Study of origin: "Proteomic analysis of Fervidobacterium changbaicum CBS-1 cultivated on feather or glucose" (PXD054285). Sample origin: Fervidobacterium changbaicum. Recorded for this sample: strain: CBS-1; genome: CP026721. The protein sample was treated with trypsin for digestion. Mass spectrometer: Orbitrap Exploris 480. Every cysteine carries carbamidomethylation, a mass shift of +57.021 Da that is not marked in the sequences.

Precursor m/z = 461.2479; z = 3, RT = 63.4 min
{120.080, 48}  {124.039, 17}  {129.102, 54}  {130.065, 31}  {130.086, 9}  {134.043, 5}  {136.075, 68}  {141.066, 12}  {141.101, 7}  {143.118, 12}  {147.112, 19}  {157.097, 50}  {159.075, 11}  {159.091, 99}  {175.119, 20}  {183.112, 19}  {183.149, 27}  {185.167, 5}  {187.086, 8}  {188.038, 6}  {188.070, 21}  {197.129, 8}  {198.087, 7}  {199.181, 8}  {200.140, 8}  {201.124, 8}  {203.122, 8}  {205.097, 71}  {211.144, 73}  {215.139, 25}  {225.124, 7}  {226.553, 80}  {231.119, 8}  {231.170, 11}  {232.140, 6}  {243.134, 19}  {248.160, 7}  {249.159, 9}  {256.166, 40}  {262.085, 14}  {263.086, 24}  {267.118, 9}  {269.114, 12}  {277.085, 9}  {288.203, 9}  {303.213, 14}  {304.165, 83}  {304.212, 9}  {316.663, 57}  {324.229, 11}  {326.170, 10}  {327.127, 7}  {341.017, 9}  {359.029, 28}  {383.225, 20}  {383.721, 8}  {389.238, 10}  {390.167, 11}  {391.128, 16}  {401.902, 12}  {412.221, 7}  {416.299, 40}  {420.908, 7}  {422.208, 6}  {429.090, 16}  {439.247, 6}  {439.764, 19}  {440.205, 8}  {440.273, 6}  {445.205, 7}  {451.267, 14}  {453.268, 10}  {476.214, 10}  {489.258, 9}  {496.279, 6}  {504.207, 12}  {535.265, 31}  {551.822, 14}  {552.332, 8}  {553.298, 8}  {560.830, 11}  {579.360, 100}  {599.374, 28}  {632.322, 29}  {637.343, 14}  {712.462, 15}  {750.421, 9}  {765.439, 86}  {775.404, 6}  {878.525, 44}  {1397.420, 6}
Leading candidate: GGM(+15.99)EIIWYLRK, toss-up, 50%; GGM(+15.99)EIIWYIRK, toss-up, 50%
Leucine and isoleucine cannot be told apart here.
Precursor neutral mass: 1380.722 Da
Explained peaks for the first candidate:
579.360  y4
159.091  immonium W
765.439  y5
136.075  immonium Y
129.102  y1-H2O
878.525  y6
416.299  y3
383.225  y5++
147.112  y1
439.764  y6++
391.128  b4
551.822  y8-H2O++
303.213  y2
262.085  b3
504.207  b5
560.830  y8++
390.167  int(M(+15.99)EI)
476.214  a5
130.086  y1-NH3
553.298  b6-CH4SO
200.140  y3-NH3++
327.127  b4-CH4SO
198.087  b3-CH4SO